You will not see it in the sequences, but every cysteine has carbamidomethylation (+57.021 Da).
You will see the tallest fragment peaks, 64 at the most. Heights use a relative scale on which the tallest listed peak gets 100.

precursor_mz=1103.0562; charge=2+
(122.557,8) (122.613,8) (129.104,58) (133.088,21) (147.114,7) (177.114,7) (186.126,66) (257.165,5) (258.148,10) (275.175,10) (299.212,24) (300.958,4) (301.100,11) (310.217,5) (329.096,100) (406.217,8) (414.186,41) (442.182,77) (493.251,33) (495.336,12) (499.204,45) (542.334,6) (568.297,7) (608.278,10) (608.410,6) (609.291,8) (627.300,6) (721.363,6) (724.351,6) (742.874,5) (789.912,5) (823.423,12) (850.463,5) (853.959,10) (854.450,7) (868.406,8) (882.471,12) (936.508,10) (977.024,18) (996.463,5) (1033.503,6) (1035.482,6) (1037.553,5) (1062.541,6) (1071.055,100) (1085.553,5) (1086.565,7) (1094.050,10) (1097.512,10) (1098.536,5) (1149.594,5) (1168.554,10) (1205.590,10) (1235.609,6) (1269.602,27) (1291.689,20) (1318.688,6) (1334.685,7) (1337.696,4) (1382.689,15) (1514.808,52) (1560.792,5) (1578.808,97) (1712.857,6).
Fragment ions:
147.114  y1 +K
275.175  y2 +Q
406.217  y3 +M
493.251  y4 +S
608.278  y5 +D
721.363  y6 +L
868.406  y7 +M(+15.99)
996.463  y8 +Q
1097.512  y9 +T
1168.554  y10 +A
1269.602  y11 +T
1382.689  y12 +I
1578.808  y14 +PV
789.912  y14^2
853.959  y15^2 +K
882.471  y16^2 +G
329.096  b3 +CN(-17.03)A
442.182  b4 +L
499.204  b5 +G
627.300  b6 +K
724.351  b7 +P
823.423  b8 +V
936.508  b9 +I
1037.553  b10 +T
1337.696  b13 +ATQ
742.874  b14^2 +M(+15.99)
1712.857  b16 +LD
129.104  y1-H2O
257.165  y2-H2O
258.148  y2-NH3
1318.688  y12-CH4SO
1514.808  y14-CH4SO
1560.792  y14-H2O
850.463  y16-CH4SO^2
609.291  b6-H2O
301.100  a3
414.186  a4
1071.055  precursor-CH4SO^2
1094.050  precursor-H2O^2
186.126  internal GK
299.212  internal LGK
310.217  internal PVI
Candidates, best first:
- CN(-17.03)ALGKPVITATQM(+15.99)LDSMQK 75%
Precursor neutral mass: 2204.098 Da

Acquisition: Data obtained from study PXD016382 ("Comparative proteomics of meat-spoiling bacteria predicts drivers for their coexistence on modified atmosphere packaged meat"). The sample: material: bacterial cells; medium: meat simulation medium; time: exponential growth phase. Digest: trypsin. How were the spectra acquired? On Q Exactive HF-X, using HCD.